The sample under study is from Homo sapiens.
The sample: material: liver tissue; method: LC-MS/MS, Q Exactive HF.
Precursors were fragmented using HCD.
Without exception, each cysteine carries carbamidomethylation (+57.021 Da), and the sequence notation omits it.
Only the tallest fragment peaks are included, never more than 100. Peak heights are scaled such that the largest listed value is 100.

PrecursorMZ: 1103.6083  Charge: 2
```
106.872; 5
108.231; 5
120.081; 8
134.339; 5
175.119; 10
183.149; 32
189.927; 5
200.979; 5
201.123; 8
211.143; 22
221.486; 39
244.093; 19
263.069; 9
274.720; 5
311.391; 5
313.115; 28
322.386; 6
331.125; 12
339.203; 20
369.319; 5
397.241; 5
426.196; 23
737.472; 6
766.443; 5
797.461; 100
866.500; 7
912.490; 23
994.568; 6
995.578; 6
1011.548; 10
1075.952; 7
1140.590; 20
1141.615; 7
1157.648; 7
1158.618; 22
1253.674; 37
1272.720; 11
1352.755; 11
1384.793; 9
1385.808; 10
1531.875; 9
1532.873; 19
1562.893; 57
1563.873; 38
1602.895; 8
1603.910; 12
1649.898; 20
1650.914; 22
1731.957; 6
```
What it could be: {"N(deam)QSLLSPLVLEVDPNIQAVR": "65%", "NQ(deam)SLLSPLVLEVDPNIQAVR": "35%"}
Organism: Homo sapiens
Matched peaks for the leading candidate:
175.119 → y1
797.461 → y7
912.490 → y8
1011.548 → y9
1140.590 → y10
1253.674 → y11
1352.755 → y12
1562.893 → y14
1649.898 → y15
244.093 → b2
331.125 → b3
313.115 → b3-18
426.196 → b4-18
183.149 → internal PL-28
201.123 → internal SL
211.143 → internal PL
397.241 → internal SPLV
1650.914 → y15 iso1